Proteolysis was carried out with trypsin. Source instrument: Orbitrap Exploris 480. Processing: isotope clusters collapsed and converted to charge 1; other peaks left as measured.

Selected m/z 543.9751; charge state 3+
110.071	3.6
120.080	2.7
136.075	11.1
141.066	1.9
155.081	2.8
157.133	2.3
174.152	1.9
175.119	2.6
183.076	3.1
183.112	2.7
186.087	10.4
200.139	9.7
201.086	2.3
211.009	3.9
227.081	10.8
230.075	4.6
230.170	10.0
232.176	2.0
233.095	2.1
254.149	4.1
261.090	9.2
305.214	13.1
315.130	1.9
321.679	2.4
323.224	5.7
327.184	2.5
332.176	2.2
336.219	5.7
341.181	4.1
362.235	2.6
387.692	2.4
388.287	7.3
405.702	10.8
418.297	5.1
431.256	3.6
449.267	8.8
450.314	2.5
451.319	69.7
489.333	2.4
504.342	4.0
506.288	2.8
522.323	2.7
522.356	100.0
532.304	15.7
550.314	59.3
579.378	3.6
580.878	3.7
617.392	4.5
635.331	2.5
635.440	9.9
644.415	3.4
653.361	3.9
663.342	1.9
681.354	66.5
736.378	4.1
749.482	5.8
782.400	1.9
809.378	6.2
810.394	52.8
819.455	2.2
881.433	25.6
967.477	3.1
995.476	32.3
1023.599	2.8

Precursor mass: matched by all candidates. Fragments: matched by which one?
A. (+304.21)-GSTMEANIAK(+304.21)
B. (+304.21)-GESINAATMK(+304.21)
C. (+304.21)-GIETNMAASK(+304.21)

(+304.21)-GSTMEANIAK(+304.21), choice A. b and y ion matches: 11 for A, 2 for B and 3 for C.

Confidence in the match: 0.99
Matched peaks: 451.319 is y1, 522.356 is y2, 635.440 is y3, 749.482 is y4, 362.235 is b1, 449.267 is b2, 550.314 is b3, 681.354 is b4, 810.394 is b5, 881.433 is b6, 995.476 is b7, 504.342 is y2-18, 431.256 is b2-18, 532.304 is b3-18, 663.342 is b4-18, 522.323 is a3, 653.361 is a4, 782.400 is a5, 967.477 is a7, 183.076 is internal-EA-18, 186.087 is internal-AN, 201.086 is internal-EA, 233.095 is internal-TM, 261.090 is internal-ME, 315.130 is internal-EAN, 305.214 is intact tag